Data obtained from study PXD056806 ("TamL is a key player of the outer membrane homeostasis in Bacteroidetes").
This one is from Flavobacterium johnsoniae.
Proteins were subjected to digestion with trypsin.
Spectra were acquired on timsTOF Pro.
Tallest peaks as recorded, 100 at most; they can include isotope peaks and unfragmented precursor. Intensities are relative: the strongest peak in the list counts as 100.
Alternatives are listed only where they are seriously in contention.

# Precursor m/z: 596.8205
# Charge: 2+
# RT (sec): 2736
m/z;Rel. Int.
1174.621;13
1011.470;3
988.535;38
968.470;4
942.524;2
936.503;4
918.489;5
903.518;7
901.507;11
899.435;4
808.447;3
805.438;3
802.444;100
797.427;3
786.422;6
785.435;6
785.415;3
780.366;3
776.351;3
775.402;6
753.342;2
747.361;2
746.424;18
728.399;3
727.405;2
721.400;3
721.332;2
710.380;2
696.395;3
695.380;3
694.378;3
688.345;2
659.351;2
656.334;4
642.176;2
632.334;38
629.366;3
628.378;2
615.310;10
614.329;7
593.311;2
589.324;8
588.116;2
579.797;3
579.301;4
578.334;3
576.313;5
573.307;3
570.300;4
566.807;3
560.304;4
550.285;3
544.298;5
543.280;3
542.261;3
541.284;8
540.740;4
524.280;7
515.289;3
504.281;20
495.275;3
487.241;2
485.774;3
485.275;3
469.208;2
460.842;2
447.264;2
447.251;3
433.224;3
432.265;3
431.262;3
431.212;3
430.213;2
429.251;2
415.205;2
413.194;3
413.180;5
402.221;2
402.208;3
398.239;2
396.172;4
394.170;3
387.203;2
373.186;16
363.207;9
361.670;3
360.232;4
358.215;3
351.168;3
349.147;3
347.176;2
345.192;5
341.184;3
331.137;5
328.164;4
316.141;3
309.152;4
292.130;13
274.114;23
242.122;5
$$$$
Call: GFSVGLQGSVNK
Match probability: 99%
PTMs: none
Theoretical neutral mass: 1191.6248 Da
Precursor mass error: +1.4 ppm
Intensity explained: 49%
Bond coverage: 6 of 11
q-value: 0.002
Annotated peaks: b3-H2O = 274.114, b3 = 292.130, b4-H2O = 373.186, internal VGLQ = 398.239, y4-H2O = 429.251, b5-H2O = 430.213, y4 = 447.251, y10-H2O++ = 485.774, y5-NH3 = 487.241, y5 = 504.281, y6-H2O = 614.329, y6-NH3 = 615.310, y6 = 632.334, y7-H2O = 727.405, y7-NH3 = 728.399, y8-NH3 = 785.415, y8 = 802.444, y9 = 901.507, y10 = 988.535